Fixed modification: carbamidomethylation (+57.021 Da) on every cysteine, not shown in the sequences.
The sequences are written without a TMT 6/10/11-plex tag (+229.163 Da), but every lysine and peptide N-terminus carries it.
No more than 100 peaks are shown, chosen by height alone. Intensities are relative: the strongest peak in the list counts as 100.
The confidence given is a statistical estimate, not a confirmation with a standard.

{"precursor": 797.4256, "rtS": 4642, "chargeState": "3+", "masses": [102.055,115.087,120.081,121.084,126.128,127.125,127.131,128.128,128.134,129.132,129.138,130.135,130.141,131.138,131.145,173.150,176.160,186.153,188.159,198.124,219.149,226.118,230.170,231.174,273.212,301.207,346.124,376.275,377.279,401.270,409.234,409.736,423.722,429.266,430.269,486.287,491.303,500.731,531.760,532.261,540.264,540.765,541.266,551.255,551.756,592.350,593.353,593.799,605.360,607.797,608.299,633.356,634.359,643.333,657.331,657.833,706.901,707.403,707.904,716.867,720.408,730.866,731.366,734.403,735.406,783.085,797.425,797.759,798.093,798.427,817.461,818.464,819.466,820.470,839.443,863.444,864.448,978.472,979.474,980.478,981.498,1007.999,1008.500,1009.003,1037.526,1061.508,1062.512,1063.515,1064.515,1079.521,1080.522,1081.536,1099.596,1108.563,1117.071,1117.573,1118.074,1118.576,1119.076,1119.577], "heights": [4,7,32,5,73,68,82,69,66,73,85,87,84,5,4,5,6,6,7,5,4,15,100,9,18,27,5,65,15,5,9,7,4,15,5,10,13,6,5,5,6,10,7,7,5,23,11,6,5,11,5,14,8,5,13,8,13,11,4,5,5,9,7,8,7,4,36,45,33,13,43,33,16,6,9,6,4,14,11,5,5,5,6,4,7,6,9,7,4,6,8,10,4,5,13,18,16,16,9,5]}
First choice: no peptide assigned

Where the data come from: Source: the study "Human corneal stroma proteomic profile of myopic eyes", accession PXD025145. Source organism: Homo sapiens. The sample: run type: fraction series; material: corneal stroma tissue (surgical lenticule); clinical group: myopia; tmt channels: low myopia (3 pools) and high myopia (3 pools); fraction: fraction 8. The proteins were cleaved with trypsin. Spectra were recorded on Q Exactive using HCD fragmentation.